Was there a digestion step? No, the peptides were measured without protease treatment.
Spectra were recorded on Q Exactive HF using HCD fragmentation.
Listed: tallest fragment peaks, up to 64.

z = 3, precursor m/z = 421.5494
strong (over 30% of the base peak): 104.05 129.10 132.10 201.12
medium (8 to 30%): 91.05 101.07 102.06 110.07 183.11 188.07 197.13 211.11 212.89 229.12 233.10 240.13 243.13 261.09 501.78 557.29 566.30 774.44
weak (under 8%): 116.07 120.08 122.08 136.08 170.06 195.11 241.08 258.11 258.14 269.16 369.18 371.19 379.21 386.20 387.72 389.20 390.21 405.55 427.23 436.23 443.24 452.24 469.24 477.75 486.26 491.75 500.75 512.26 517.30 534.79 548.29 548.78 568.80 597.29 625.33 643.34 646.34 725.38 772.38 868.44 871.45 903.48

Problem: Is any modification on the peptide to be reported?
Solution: No modifications to list.

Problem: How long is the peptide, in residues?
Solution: Peptide length = 10 residues.

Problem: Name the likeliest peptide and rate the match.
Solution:
1. MEVEKEKQEL 99%

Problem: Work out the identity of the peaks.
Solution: immonium M 104.05, int EV-28 201.12, y1 132.10, a2 233.10, b2 261.09, int EK-18 240.13, immonium E 102.06, y2-18 243.13, int EV 229.12, y9-18^2 557.29, y6 774.44, immonium Q 101.07, y8^2 501.78, int EV-18 211.11, y9^2 566.30, y4 517.30, y7-18^2 443.24, y7 903.48, y7^2 452.24, int EK 258.14, y5 646.34, y6^2 387.72, int QE 258.11, int EKQ 386.20, y3-18 371.19, int EVEK 486.26, y3 389.20, y6-17^2 379.21

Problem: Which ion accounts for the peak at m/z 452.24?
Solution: The ion observed at m/z 452.24 is y7^2. It represents the last 7 residues (EKEKQEL), charge 2+.

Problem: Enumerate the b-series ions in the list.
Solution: b2.